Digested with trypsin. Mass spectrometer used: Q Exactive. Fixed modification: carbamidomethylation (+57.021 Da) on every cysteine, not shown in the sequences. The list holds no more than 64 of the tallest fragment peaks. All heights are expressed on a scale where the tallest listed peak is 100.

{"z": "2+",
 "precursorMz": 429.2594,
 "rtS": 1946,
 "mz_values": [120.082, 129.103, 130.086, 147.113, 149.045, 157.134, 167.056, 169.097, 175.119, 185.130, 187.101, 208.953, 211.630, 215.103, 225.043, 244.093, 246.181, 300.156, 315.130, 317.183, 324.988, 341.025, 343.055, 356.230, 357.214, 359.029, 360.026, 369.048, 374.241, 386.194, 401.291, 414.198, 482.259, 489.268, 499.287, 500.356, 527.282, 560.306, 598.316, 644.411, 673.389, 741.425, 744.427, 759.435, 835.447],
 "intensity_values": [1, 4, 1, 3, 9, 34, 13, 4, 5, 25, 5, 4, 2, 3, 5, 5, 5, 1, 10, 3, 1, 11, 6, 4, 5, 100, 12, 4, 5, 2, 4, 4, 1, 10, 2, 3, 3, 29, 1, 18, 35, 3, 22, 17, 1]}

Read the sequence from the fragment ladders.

Precursor (2+) at m/z 429.2594: neutral mass 856.504 Da.

y series, read from the C-terminus, beginning at water plus a proton (19.018):
y1 147.113: +128.095 = K
y2 246.181: +99.068 = V
y3 374.241: +128.060 = Q
y4 489.268: +115.027 = D
y5 560.306: +71.038 = A
y6 673.389: +113.083 = L/I
y7 744.427: +71.038 = A
From: last y ion; to: whole peptide (MH+); difference: 113.08 = L/I

Match: LALADQVK, calculated mass 856.502 Da. Telling L from I takes more than these masses.

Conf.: 99%
Interpreted peaks: y1 (147.113), y2 (246.181), y3 (374.241), y4 (489.268), y5 (560.306), y6 (673.389), y7 (744.427), b2 (185.130), y1-H2O (129.103), y1-NH3 (130.086), y3-H2O (356.230), y3-NH3 (357.214), a2 (157.134), int. LAD (300.156), int. ADQ (315.130), int. ADQV (414.198)
Apparently also in the isolation window: VDGSVIIR/2 at m/z 429.76, with y1 (175.119), b2 (215.103), y3 (401.291), y4 (500.356), y6 (644.411), y7 (759.435)